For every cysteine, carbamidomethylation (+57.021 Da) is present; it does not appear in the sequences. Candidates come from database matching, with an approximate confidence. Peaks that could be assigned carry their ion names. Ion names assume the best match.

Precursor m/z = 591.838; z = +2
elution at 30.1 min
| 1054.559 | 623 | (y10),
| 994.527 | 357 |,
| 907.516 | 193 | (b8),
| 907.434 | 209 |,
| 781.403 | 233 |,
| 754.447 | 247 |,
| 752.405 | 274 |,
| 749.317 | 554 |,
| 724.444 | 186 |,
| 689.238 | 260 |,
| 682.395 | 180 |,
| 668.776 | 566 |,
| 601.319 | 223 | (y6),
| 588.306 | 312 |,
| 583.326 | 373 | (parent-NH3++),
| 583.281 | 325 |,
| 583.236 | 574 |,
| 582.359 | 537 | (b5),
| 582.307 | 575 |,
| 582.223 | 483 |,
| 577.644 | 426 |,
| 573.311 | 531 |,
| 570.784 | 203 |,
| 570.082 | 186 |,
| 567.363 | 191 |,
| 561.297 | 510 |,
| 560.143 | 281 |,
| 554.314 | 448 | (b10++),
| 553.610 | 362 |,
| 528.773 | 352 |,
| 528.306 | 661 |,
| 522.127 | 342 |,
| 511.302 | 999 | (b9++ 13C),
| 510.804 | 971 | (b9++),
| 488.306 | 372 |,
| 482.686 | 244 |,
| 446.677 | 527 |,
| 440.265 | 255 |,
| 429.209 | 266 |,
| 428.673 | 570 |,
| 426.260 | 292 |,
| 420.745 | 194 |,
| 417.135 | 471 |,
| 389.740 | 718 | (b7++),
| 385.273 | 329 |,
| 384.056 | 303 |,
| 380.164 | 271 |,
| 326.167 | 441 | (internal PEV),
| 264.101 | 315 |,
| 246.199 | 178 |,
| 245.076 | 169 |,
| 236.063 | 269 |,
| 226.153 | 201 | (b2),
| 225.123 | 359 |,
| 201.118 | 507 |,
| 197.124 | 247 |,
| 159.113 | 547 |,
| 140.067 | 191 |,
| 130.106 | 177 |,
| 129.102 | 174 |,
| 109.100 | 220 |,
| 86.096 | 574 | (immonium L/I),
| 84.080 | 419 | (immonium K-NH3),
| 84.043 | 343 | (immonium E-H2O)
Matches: {"KPEVKPVEISG": 0.98}
Chemical formula: C53H91N13O17
Monoisotopic mass: 1181.6656 Da
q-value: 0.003
Precursor neutral mass: 1181.661 Da
Residues the ladder does not order: E3-K5, P6-V7

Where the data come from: Source species: Morus alba. Enzyme: trypsin. How were the spectra acquired? On 6550 iFunnel Q-TOF LC/MS, using CID.